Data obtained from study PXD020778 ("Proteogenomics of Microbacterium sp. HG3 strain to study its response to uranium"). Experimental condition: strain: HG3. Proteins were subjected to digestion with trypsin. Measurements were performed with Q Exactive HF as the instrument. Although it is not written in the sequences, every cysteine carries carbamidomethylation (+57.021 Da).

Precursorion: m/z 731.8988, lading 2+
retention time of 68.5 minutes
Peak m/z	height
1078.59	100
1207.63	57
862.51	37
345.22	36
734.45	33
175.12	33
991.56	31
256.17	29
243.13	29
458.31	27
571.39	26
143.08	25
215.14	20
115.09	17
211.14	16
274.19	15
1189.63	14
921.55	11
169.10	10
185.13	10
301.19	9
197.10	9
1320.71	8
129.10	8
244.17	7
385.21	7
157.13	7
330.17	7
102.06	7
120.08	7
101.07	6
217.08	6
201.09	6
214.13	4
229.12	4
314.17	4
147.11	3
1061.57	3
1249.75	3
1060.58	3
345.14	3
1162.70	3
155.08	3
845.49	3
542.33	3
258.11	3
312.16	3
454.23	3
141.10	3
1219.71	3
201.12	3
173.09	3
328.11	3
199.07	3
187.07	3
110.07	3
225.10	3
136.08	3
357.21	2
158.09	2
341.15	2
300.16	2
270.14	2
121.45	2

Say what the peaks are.
y_1 175.12, y_2 274.19, y_3 345.22, y_4 458.31, y_5 571.39, y_6 734.45, y_7 862.51, y_8 991.56, y_9 1078.59, y_10 1207.63, y_11 1320.71, b_2 143.08, b_3 256.17, b_4 385.21, y_1-NH3 158.09, y_7-NH3 845.49, y_9-H2O 1060.58, y_9-NH3 1061.57, b_5-H2O 454.23, a_2 115.09, a_4 357.21, int(AL-CO) 157.13, int(AL) 185.13, int(ES-H2O) 199.07, int(LE-CO) 215.14, int(ES) 217.08, int(LE) 243.13, int(EQ) 258.11, int(ALE) 314.17, int(SEQ) 345.14, imm. Q 101.07, imm. E 102.06, imm. Y 136.08

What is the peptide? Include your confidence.
AALESEQYLLAVR - 99%

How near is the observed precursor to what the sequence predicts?
With a calculated m/z of 731.8986, the error comes to +0.2 ppm.